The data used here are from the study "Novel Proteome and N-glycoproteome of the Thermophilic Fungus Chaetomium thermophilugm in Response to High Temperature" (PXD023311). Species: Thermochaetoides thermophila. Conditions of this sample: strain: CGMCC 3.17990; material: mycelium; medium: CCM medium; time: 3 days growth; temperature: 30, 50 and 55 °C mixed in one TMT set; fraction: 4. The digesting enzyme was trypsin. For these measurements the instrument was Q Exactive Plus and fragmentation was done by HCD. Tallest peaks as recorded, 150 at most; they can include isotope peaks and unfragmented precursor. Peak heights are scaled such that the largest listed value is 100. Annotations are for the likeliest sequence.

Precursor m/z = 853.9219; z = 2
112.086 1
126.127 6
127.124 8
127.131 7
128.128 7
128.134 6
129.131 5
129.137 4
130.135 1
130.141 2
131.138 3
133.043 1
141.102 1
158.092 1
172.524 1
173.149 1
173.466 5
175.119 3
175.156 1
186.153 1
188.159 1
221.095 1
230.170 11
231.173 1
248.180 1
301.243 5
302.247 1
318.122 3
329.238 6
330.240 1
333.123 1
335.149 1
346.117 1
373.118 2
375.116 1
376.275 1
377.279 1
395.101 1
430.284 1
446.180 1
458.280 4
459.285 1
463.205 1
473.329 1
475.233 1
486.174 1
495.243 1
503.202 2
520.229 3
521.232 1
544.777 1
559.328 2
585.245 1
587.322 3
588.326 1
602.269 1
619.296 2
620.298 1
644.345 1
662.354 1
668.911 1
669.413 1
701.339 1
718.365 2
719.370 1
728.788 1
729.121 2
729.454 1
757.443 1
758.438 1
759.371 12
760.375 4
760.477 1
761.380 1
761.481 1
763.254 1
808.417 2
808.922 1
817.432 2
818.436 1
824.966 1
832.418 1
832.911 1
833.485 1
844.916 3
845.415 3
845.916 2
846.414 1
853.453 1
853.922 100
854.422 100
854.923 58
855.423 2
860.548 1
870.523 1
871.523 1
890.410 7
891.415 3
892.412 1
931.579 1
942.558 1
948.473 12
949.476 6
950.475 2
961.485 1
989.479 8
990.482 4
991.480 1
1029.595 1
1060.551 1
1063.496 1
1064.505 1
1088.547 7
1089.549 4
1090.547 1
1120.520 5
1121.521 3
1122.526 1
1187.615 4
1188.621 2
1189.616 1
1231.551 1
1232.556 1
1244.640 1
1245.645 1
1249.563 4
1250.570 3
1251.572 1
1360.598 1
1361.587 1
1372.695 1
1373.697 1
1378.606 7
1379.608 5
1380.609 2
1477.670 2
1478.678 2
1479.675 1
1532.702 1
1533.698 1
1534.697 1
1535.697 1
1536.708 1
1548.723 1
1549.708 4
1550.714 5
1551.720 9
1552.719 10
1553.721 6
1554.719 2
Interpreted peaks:
y1 +R: 175.12
y2 +C(cam): 335.15
y3 +Q: 463.21
y4 +G: 520.23
y5 +V: 619.30
y6 +V: 718.37
y7 +V: 817.43
y8 +M: 948.47
y9 +D: 1063.50
y10 +G: 1120.52
y11 +E: 1249.56
y12 +E: 1378.61
b1 +(tmt)-V: 329.24
b2 +E: 458.28
b3 +E: 587.32
b4 +G: 644.35
b5 +D: 759.37
b6 +M: 890.41
b7 +V: 989.48
b8 +V: 1088.55
b9 +V: 1187.62
b10 +G: 1244.64
b11 +Q: 1372.70
y1-17: 158.09
y2-17: 318.12
y3-17: 446.18
y4-17: 503.20
y5-17: 602.27
y6-17: 701.34
y11-18: 1231.55
y12-18: 1360.60
a1: 301.24
a2: 430.28
a3: 559.33
a7: 961.49
a8: 1060.55
p-18(2+): 844.92
p-17(2+): 845.42
p(2+): 853.92
GQC(cam) internal: 346.12
immonium R-17: 112.09
immonium C(cam): 133.04
intact tag: 230.17
reporter ion: 126.13
reporter ion: 127.12
reporter ion: 127.13
reporter ion: 128.13
reporter ion: 128.13
reporter ion: 129.13
reporter ion: 129.14
reporter ion: 130.14
reporter ion: 130.14
reporter ion: 131.14
intact tag M+1: 231.17
a1 M+1: 302.25
b1 M+1: 330.24
b2 M+1: 459.29
y4 M+1: 521.23
b3 M+1: 588.33
y5 M+1: 620.30
y6 M+1: 719.37
b5 M+1: 760.38
b5 M+2: 761.38
y7 M+1: 818.44
p-17(2+) M+1: 845.92
p-17(2+) M+2: 846.41
p(2+) M+1: 854.42
p(2+) M+2: 854.92
p(2+) M+3: 855.42
b6 M+1: 891.42
b6 M+2: 892.41
y8 M+1: 949.48
y8 M+2: 950.48
b7 M+1: 990.48
b7 M+2: 991.48
y9 M+1: 1064.51
b8 M+1: 1089.55
b8 M+2: 1090.55
y10 M+1: 1121.52
y10 M+2: 1122.53
b9 M+1: 1188.62
b9 M+2: 1189.62
y11-18 M+1: 1232.56
b10 M+1: 1245.65
y11 M+1: 1250.57
y11 M+2: 1251.57
b11 M+1: 1373.70
y12 M+1: 1379.61
y12 M+2: 1380.61
Best hit: (tmt)-VEEGDMVVVGQC(cam)R
Estimated confidence: 99%
Lower-ranked matches: none
Mods: a TMT 6/10/11-plex tag on the N-terminus and carbamidomethylation on C12
Theoretical neutral mass: 1705.8330 Da
Error: -2.2 ppm
Share of listed intensity explained: 86%
Bond coverage: 12 of 12
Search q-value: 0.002
From protein: 40S ribosomal protein S11-like protein (CTHT_0060290, G0SF00)